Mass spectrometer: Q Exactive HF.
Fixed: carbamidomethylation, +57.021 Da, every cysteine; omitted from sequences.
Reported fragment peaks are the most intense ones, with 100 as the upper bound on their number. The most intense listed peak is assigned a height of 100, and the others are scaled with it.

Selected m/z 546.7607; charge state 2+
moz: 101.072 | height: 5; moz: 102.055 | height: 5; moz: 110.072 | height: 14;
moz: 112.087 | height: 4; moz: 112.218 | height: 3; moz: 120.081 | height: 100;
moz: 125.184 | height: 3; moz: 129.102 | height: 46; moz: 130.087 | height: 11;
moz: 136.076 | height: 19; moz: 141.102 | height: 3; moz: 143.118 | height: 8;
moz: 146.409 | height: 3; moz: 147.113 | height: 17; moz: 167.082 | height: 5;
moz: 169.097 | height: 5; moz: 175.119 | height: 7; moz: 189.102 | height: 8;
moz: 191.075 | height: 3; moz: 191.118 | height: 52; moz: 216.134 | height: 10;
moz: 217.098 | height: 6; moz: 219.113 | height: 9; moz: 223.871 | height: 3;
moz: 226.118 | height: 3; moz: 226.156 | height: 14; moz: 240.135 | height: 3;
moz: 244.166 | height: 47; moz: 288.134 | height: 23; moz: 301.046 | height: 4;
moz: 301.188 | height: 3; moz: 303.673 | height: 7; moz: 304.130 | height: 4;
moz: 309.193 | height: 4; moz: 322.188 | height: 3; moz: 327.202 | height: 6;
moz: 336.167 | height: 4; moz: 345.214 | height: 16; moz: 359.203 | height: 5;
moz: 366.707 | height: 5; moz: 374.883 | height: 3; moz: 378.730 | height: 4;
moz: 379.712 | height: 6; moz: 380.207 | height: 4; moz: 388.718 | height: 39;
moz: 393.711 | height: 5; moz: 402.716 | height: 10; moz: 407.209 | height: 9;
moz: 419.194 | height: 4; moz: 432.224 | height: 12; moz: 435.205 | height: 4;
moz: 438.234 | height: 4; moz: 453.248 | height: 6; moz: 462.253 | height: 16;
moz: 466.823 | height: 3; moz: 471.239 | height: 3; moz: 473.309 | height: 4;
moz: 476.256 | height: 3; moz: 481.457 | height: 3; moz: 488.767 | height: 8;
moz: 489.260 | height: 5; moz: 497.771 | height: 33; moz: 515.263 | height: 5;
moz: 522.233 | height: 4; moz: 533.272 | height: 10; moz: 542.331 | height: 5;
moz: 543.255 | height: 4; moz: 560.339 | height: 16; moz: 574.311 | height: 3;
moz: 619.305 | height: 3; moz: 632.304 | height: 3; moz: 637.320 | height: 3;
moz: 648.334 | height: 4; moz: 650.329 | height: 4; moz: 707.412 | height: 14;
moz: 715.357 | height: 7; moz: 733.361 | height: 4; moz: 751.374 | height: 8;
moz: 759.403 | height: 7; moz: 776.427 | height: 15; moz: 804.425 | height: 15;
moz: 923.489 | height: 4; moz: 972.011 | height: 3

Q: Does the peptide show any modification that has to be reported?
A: Yes, this peptide carries phosphorylation on S3.

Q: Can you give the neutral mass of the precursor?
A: 1091.507 Da; that is (m/z − 1.00728) times 2.

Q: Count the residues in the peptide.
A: The peptide is 9 residues long.

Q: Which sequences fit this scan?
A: AFS[Phospho]FSKTPK
P(correct): 0.99
Other contenders: n/a

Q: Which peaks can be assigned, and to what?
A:
* 120.081 = immonium F
* 129.102 = y1-H2O
* 130.087 = y1-NH3
* 147.113 = y1
* 191.118 = a2
* 216.134 = int. SK
* 219.113 = b2
* 226.156 = y2-H2O
* 244.166 = y2
* 288.134 = b3-H3PO4
* 327.202 = y3-H2O
* 345.214 = y3
* 388.718 = y7-H3PO4^2
* 435.205 = b4-H3PO4
* 462.253 = y8-H3PO4^2
* 473.309 = y4
* 497.771 = prec-H3PO4^2
* 522.233 = b5-H3PO4
* 542.331 = y5-H2O
* 560.339 = y5
* 650.329 = b6-H3PO4
* 707.412 = y6
* 751.374 = b7-H3PO4
* 776.427 = y7-H3PO4

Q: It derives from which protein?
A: Protein ECT2 (ECT2, Q9H8V3), residues 840 to 848.

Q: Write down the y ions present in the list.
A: y1, y2, y3, y4, y5 and y6.